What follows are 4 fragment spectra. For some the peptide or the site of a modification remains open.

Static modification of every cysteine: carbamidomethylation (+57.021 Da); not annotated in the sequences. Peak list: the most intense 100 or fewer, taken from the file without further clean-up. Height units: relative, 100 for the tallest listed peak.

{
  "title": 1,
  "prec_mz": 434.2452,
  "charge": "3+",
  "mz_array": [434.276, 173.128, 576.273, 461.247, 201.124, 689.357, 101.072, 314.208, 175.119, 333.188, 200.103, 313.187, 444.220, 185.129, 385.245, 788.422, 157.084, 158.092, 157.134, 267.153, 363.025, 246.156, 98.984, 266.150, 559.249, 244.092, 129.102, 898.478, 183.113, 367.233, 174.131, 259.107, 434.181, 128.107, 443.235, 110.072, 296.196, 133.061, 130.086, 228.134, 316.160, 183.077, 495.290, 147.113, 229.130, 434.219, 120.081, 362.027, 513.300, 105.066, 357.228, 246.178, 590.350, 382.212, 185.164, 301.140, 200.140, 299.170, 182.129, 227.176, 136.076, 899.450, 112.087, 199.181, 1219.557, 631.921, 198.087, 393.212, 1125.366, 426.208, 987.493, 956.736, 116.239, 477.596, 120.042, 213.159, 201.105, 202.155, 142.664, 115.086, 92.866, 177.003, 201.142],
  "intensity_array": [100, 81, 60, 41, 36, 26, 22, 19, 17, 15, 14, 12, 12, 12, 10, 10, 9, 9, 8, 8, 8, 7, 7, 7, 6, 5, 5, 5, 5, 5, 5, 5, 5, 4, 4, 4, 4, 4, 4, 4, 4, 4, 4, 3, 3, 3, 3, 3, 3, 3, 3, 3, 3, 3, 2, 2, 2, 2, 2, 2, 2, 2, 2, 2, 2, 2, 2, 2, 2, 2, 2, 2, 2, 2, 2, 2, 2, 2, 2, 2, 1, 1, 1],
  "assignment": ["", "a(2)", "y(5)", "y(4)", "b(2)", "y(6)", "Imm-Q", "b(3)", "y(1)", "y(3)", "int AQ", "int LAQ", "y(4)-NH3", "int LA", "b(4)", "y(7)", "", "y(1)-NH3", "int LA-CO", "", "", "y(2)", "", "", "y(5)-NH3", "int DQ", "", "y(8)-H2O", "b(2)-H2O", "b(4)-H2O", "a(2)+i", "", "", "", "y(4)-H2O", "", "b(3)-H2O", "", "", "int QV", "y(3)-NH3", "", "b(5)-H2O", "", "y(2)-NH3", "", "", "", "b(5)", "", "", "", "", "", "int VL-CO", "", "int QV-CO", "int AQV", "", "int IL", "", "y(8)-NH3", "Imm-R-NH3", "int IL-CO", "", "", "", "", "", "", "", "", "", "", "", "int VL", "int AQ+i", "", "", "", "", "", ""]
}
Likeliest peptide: SILAQVLDQSAR (confidence 99%)
PTMs: none | Calculated monoisotopic mass: 1299.7147 Da | Intensity explained: 67% | Bonds covered: 10 of 11 | Organism: Mus musculus

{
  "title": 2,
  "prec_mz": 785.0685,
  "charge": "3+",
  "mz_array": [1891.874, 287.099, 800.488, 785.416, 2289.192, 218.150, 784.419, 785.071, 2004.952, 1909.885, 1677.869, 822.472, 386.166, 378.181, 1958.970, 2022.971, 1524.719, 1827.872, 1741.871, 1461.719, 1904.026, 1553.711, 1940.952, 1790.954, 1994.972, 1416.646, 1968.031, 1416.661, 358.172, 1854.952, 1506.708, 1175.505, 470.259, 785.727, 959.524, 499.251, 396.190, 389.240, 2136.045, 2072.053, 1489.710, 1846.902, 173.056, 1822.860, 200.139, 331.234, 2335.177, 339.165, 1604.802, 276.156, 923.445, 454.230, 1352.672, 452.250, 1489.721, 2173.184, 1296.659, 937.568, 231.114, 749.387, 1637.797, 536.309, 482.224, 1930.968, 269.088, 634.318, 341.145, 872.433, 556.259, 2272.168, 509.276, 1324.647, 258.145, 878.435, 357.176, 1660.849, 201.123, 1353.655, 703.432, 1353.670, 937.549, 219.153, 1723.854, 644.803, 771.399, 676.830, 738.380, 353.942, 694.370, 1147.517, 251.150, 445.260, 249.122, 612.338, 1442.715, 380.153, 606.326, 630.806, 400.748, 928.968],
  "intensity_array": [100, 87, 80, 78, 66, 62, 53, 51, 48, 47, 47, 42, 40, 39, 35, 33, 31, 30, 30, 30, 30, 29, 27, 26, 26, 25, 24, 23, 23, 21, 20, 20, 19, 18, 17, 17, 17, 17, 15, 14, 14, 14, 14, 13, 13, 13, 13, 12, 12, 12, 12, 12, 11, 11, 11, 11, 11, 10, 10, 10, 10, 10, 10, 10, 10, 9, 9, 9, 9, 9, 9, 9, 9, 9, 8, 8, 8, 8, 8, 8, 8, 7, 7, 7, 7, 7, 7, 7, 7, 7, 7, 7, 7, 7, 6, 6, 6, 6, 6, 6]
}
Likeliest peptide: no peptide assigned

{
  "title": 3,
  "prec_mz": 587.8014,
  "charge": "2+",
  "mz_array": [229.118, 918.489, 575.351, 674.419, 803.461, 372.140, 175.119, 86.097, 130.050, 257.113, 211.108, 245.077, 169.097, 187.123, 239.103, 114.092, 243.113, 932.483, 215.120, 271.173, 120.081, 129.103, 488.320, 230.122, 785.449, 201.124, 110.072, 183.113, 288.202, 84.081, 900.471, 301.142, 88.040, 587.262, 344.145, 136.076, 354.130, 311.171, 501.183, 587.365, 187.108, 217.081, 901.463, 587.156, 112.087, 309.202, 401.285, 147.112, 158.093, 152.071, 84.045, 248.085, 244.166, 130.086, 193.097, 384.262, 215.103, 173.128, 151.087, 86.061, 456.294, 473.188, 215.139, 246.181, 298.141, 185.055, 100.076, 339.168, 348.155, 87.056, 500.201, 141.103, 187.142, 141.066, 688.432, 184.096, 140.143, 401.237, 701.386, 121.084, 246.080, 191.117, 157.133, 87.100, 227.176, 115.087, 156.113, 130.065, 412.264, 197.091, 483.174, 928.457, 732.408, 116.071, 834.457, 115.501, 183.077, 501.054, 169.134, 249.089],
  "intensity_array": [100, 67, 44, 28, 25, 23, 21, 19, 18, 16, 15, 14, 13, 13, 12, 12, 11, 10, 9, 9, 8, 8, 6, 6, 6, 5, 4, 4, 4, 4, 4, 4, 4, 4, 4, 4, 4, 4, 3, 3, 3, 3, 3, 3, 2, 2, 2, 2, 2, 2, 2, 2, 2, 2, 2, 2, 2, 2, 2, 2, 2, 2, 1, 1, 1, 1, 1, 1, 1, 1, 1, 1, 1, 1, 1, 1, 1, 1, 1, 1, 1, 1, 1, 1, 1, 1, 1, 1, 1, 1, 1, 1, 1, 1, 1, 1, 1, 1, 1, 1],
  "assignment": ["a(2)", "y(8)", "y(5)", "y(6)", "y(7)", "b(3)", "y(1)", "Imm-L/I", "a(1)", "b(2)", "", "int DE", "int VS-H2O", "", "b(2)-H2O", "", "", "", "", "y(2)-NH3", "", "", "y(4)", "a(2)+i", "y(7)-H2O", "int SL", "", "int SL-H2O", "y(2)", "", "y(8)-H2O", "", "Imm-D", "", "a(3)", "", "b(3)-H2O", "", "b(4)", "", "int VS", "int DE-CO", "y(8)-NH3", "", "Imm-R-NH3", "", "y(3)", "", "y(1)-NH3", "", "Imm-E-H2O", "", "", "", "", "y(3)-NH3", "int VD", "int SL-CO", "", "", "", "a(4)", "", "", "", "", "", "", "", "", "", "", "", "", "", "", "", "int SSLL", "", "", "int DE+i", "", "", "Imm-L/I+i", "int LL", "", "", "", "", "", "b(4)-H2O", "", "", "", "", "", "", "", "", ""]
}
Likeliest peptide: (+42.01)-DVDEVSSLLR (confidence 55%)

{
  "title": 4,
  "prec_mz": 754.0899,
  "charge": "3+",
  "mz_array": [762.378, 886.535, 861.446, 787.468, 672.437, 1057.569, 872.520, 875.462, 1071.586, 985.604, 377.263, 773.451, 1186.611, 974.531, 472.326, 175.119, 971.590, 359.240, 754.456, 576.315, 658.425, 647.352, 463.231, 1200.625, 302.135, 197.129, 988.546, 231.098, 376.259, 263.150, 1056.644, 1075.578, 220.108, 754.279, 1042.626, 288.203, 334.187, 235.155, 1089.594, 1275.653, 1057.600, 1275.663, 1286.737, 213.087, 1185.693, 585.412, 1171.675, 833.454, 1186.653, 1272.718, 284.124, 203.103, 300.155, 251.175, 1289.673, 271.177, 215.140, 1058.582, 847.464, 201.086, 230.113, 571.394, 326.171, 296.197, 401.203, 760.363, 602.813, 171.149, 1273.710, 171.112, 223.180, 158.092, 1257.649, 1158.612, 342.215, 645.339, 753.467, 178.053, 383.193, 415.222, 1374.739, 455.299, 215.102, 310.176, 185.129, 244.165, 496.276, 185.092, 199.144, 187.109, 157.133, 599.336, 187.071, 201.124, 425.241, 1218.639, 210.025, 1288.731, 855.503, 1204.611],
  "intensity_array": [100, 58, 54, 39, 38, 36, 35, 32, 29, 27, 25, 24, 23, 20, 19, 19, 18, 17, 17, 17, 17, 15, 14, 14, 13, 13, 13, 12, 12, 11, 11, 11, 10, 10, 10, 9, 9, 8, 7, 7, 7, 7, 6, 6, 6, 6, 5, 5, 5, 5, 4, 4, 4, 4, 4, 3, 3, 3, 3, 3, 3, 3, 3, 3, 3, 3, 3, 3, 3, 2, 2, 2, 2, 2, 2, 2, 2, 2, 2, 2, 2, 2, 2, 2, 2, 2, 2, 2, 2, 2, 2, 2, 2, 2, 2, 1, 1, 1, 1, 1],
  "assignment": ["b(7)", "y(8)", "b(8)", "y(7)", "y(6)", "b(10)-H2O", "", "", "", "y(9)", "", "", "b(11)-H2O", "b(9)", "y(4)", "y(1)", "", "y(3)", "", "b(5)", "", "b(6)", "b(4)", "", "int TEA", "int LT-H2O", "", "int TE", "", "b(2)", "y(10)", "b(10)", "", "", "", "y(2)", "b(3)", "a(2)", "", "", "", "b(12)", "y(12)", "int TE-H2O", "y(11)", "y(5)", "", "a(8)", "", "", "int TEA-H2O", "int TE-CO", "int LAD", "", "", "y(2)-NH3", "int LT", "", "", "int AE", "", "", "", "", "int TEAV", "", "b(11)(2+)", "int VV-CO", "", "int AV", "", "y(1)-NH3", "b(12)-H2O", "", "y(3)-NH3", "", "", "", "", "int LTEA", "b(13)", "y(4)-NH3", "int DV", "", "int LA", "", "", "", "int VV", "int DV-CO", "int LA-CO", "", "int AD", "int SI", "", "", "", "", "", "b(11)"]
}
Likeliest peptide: (+26.02)-VHAELADVLTEAVVDSILAIR (confidence 85%)
PTMs: an acetaldehyde adduct on the N-terminus | Calculated monoisotopic mass: 2259.2474 Da | Intensity explained: 65% | Bonds covered: 19 of 20 | Organism: Mus musculus

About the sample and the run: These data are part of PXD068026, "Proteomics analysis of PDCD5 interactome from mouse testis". The sample analysed here came from Mus musculus. PDCD5 immunoprecipitation from testis; SDS-PAGE, in-gel reduction, alkylation and trypsin digestion; C18 StageTip cleanup; nano-LC on 25 cm C18 column, 30 min gradient; Q Exactive Plus, HCD, data-dependent acquisition. Proteolytic enzyme: trypsin. Instrument | Q Exactive Plus. Charge deconvolution was applied to those fragments whose charge was readable.